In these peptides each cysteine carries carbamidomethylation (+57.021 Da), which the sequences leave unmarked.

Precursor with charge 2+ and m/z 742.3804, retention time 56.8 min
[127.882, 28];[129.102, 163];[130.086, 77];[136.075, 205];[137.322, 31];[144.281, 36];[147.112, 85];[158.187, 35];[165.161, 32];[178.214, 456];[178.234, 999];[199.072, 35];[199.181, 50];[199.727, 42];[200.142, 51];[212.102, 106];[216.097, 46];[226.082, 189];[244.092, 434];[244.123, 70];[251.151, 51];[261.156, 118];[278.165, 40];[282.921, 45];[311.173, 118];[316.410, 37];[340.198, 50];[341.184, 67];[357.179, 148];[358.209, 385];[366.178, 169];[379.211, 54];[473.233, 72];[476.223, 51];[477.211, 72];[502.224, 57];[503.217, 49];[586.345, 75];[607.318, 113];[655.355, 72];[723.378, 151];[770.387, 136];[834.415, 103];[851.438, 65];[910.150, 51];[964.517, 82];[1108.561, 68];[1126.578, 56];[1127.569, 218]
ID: ENIYLQHLDPNK
Conf.: high, 99%
Not ruled out: nothing close
Formula: C66H102N18O21
Calculated mass: 1482.7467 Da
Mass error: -0.3 ppm
Bonds covered: 9 of 11
Species: Arabidopsis thaliana
Stretches of unproven order: E1-N2, H7-L8
What each peak is: {"244.09": "b2", "358.21": "y3", "1127.57": "y9", "136.08": "Y immonium", "226.08": "b2-H2O", "366.18": "HLD internal", "129.10": "y1-H2O", "723.38": "y6", "357.18": "b3", "261.16": "y2", "212.10": "PN internal", "834.42": "y7-NH3", "147.11": "y1", "964.52": "y8", "130.09": "y1-NH3", "473.23": "y4", "341.18": "y3-NH3", "851.44": "y7", "502.22": "b4-H2O", "379.21": "LQH internal", "251.15": "HL internal", "340.20": "y3-H2O", "503.22": "b4-NH3", "216.10": "a2"}

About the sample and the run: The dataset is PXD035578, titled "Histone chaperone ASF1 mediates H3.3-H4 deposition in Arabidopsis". The biological material was derived from Arabidopsis thaliana. Sample conditions: strain: Col-0; method: IP-MS, 140 min gradient, Orbitrap. Digestion protease: trypsin. Ions fragmented via HCD.